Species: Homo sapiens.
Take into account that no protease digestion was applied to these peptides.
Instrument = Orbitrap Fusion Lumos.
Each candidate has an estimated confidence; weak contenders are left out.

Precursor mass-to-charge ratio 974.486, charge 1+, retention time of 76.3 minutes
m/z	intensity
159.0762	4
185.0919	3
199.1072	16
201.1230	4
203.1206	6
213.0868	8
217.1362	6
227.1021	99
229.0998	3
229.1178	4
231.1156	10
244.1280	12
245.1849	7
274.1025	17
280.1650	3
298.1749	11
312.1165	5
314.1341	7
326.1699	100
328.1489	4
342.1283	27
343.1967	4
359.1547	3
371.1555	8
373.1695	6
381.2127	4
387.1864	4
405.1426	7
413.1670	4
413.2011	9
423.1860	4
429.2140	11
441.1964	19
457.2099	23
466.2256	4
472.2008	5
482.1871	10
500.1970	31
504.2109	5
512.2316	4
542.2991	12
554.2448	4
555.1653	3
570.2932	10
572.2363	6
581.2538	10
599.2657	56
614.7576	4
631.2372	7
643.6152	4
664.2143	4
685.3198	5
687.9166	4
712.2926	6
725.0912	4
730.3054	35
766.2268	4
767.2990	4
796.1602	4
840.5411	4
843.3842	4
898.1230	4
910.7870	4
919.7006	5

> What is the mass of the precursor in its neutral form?
M = (m/z − 1.00728) × 1 = 973.479 Da.

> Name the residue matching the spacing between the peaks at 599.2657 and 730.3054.
The separation is 131.0397, consistent with methionine (M) at residue mass 131.0405.

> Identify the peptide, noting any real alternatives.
{"SADPEVMLL": "confident"}

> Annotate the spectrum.
b2+ at 159.0762, y2+ at 245.1849, b3+ at 274.1025, int PEV at 326.1699, int DPE at 342.1283, b4+ at 371.1555, int ADPE at 413.1670, int DPEV at 441.1964, int PEVM at 457.2099, a5+ at 472.2008, b5-H2O+ at 482.1871, b5+ at 500.1970, int PEVML at 570.2932, b6-H2O+ at 581.2538, b6+ at 599.2657, b7-H2O+ at 712.2926, b7+ at 730.3054, b8+ at 843.3842